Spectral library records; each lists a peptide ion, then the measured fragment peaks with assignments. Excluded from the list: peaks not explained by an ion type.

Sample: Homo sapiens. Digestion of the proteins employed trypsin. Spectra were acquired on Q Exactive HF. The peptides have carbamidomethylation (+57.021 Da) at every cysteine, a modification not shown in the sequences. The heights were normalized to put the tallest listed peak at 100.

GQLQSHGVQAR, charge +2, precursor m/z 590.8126
157.1077 = 6.8 [y1-H2O]
158.0912 = 4.8 [a2]
169.0599 = 31.9 [b2-NH3]
175.1191 = 33.4 [y1]
186.0870 = 100.0 [b2]
242.1476 = 6.2 [internal QL]
246.1531 = 5.3 [y2]
299.1704 = 23.1 [b3]
374.2122 = 8.2 [y3]
530.3049 = 50.1 [y5]
667.3636 = 35.5 [y6]
736.3840 = 5.4 [y7-H2O]
754.3948 = 95.7 [y7]
865.4208 = 6.6 [y8-NH3]
882.4500 = 48.7 [y8]
995.5344 = 27.6 [y9]
Probability correct: 0.99

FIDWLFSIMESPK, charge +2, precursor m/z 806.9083
147.1122 = 20.6 [y1]
159.0915 = 30.8 [immonium W]
183.1124 = 9.0 [internal SI-H2O]
201.1230 = 15.9 [internal SI]
229.1172 = 8.8 [internal ID]
233.1643 = 100.0 [a2]
244.1646 = 40.2 [y2]
261.1600 = 32.5 [b2]
274.1181 = 22.7 [internal DW-CO]
300.1709 = 9.0 [internal WL]
302.1141 = 30.8 [internal DW]
331.1971 = 30.9 [y3]
376.1857 = 52.8 [b3]
415.1965 = 30.0 [internal IDW]
460.2350 = 8.1 [y4]
534.2685 = 9.4 [a4]
562.2668 = 8.1 [b4]
591.2780 = 28.6 [y5]
791.3976 = 29.4 [y7]
938.4645 = 77.2 [y8]
1051.5513 = 33.0 [y9]
1237.6213 = 15.3 [y10]
1352.6599 = 44.2 [y11]
Probability correct: 0.99

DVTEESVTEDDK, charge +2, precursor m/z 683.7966
147.1124 = 16.9 [y1]
187.1077 = 100.0 [a2]
203.1022 = 24.8 [internal TE-CO]
213.0862 = 10.8 [internal TE-H2O]
215.1023 = 31.4 [b2]
231.0968 = 28.8 [internal TE]
262.1393 = 21.9 [y2]
298.1391 = 20.2 [b3-H2O]
316.1489 = 10.7 [b3]
360.1379 = 8.4 [y3-NH3]
377.1660 = 16.7 [y3]
427.1821 = 10.3 [b4-H2O]
506.2065 = 14.7 [y4]
607.2550 = 44.3 [y5]
706.3268 = 19.5 [y6]
793.3578 = 40.1 [y7]
922.3995 = 41.0 [y8]
1033.4326 = 4.9 [y9-H2O]
1051.4484 = 19.0 [y9]
1152.4878 = 40.2 [y10]
Probability correct: 0.99

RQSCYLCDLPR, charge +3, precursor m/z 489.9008
175.1187 = 100.0 [y1]
255.1451 = 23.7 [y2-NH3]
272.1696 = 13.2 [y2]
385.2579 = 52.8 [y3]
500.2818 = 35.2 [y4]
532.2289 = 58.1 [b4]
660.3110 = 94.0 [y5]
667.2991 = 49.0 [a5]
695.2929 = 58.8 [b5]
773.3964 = 22.5 [y6]
Probability correct: 0.99

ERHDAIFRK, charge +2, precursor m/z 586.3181
147.1126 = 29.4 [y1]
269.1245 = 56.9 [b2-NH3]
286.1504 = 62.1 [b2]
513.2693 = 26.9 [b8++]
538.2321 = 100.0 [b4]
577.3104 = 51.6 [p-H2O++]
634.3993 = 67.1 [y5]
722.3555 = 19.0 [b6]
869.4357 = 30.1 [b7]
886.4832 = 67.3 [y7]
Probability correct: 0.99